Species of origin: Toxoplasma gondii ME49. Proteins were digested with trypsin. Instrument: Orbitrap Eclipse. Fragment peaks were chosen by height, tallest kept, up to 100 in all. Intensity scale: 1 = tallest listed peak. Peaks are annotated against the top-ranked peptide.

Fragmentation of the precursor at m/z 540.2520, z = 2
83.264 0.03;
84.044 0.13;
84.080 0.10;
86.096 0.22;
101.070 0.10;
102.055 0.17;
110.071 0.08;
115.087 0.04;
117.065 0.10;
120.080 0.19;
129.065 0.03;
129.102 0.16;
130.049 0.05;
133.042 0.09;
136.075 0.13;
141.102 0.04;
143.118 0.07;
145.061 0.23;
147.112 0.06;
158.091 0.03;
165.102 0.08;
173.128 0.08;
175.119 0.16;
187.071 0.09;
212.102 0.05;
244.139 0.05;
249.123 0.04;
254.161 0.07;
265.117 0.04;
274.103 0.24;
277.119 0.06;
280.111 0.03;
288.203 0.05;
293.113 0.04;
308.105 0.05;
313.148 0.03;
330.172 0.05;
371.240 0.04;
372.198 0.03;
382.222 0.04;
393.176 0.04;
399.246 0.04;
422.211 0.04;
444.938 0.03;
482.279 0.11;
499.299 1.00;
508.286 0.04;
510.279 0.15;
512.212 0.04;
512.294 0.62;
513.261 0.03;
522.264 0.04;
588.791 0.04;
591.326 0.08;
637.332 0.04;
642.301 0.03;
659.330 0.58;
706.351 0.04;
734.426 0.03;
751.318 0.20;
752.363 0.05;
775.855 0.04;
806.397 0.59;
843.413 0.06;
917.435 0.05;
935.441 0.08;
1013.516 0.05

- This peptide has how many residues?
  The peptide has 9 residues.

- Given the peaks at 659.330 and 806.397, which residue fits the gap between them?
  A difference of 147.067 is observed; it matches phenylalanine (F), residue mass 147.068.

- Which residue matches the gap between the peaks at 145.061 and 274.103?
  Gap: 129.042 | Match: glutamate (E) | Residue mass: 129.043

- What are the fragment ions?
  84.04 → immonium E-H2O
86.10 → immonium L/I
102.06 → immonium E
117.07 → a_2
120.08 → immonium F
133.04 → immonium C(cam)
145.06 → b_2
158.09 → y_1-NH3
175.12 → y_1
187.07 → int. GE
212.10 → int. PN
249.12 → int. EF-CO
274.10 → b_3
277.12 → int. EF
280.11 → int. FC[+57.0215]-CO
288.20 → y_2
308.11 → int. FC[+57.0215]
330.17 → y_5²⁺
499.30 → y_4
642.30 → y_5-NH3
659.33 → y_5
806.40 → y_6
917.44 → y_7-H2O
935.44 → y_7

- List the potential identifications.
  - SGEFC[+57.0215]PNLR, confident, 99%

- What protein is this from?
  5'-3' exoribonuclease, putative (TGME49_305780, S8EYJ2), residues 238 to 246.

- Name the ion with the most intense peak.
  The annotation at m/z 499.299 is y_4, which stands for the last 4 residues (PNLR), charge 1+.